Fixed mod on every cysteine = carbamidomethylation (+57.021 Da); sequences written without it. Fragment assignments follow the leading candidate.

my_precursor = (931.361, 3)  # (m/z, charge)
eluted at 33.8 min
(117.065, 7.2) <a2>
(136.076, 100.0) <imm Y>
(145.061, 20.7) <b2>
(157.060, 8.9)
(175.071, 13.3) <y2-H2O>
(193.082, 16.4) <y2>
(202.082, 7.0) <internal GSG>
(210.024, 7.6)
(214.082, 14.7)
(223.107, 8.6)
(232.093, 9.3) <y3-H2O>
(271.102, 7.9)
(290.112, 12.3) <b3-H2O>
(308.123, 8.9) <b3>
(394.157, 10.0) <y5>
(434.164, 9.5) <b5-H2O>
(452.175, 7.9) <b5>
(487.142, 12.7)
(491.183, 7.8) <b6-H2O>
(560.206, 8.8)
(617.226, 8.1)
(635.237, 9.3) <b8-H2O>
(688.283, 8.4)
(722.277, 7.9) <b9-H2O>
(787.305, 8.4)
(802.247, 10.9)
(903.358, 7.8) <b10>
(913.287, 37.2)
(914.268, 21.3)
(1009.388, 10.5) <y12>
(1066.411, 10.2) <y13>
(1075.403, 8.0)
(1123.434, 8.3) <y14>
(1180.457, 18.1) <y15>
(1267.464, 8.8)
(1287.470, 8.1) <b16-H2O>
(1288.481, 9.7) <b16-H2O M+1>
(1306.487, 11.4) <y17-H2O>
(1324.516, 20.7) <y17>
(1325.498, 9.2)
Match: GSYGSGGSSYGSGGGSYGSGGGGGGHGSYGSGSS 90%
Modifications: none
Chemical formula: C111H154N36O50
Theoretical neutral mass: 2791.0615 Da
Share of listed intensity explained: 65%
Cleavages seen: 11 of 33
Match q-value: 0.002
Residues whose order the peaks leave open: G1-S2, G4-S5, G6-Y10, G11-Y17, G18-S19, G23-Y29, G30-G32

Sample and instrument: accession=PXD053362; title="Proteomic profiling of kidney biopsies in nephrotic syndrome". The sample is from Homo sapiens. Conditions of this sample: material: laser-microdissected kidney biopsy tissue (FFPE); clinical group: idiopathic nephrotic syndrome. Proteins were proteolysed with trypsin. Peptides were fragmented with HCD and the spectra were recorded on Orbitrap Exploris 480.